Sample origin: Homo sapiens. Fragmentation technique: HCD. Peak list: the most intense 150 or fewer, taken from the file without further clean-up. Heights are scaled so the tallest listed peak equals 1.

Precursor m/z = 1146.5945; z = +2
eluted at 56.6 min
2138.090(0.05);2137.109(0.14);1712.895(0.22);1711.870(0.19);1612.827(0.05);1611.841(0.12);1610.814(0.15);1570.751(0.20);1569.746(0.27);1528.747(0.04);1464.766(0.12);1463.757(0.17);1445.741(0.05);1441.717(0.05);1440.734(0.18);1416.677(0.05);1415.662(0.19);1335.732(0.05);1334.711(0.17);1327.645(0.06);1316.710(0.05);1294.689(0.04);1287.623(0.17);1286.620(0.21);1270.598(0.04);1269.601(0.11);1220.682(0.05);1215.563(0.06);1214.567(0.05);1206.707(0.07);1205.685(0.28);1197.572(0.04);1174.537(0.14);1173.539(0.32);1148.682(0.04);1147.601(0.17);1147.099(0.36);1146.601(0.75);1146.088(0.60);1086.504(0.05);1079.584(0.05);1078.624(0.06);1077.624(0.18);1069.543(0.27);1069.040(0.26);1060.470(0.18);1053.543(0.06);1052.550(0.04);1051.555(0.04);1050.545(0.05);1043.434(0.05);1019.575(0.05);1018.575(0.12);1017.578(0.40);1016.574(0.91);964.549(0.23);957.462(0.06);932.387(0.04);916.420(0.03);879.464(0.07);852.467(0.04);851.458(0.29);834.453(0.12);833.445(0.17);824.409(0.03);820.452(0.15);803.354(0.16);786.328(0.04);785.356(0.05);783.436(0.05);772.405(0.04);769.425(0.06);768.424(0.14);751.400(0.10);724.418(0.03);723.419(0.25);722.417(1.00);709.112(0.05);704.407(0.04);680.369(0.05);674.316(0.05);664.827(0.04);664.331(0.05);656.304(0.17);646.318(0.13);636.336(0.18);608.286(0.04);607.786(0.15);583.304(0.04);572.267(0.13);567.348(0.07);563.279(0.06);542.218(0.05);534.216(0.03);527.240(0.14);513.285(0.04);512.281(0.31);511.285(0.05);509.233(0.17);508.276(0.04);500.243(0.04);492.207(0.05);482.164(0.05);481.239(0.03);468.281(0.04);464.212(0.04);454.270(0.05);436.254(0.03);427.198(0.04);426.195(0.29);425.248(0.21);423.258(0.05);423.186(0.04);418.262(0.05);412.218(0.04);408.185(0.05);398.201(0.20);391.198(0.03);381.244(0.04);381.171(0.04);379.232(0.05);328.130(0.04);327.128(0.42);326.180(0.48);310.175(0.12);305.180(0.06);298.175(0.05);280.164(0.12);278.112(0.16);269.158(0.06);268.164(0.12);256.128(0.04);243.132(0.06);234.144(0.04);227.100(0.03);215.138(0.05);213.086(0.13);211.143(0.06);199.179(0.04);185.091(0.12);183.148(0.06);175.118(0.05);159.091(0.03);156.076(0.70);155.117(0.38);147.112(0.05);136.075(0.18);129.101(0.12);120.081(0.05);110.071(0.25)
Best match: [+42.0106]-LPDNVTFEEGALIEPLSVGIH
Chance of being right: 90%
Also possible: n/a
PTMs: acetylation on the N-terminus
Molecular formula: C104H162N24O34
Calculated mass: 2291.1685 Da
Explained intensity: 39%
Bond coverage: 14 of 20
Protein: Sorbitol dehydrogenase (SORD, Q00796)
Residues: 143-163
Measured neutral mass: 2291.174 Da
Annotated peaks: 722.417 y7, 156.076 y1, 326.180 y3, 327.128 int(PDN), 512.281 y5, 851.458 y8, 426.195 int(PDNV), 1205.685 y12, 1069.543 y20++ isotope, 1069.040 y20++, 110.071 immonium H, 723.419 y7 isotope, 964.549 y9, 425.248 y4, 1711.870 y16, 1077.624 y10, 1334.711 y13, 1463.757 y14, 833.445 y8-H2O, 527.240 int(PDNVT), 2137.109 b20, 834.453 y8-H2O isotope, 280.164 int(PLS-H2O), 1464.766 y14 isotope, 567.348 int(PLSVGI), 1078.624 y10 isotope, 563.279 b5-H2O, 1215.563 b11, 269.158 y2, 1441.717 b13, 298.175 int(PLS), 1316.710 y13-H2O, 1445.741 y14-H2O, 674.316 int(PDNVTF), 120.081 immonium F, 664.331 b6-H2O, 513.285 y5 isotope, 704.407 y7-H2O, 852.467 y8 isotope, 464.212 b4-H2O, 427.198 int(PDNV) isotope, 328.130 int(PDN) isotope, 724.418 y7 2nd isotope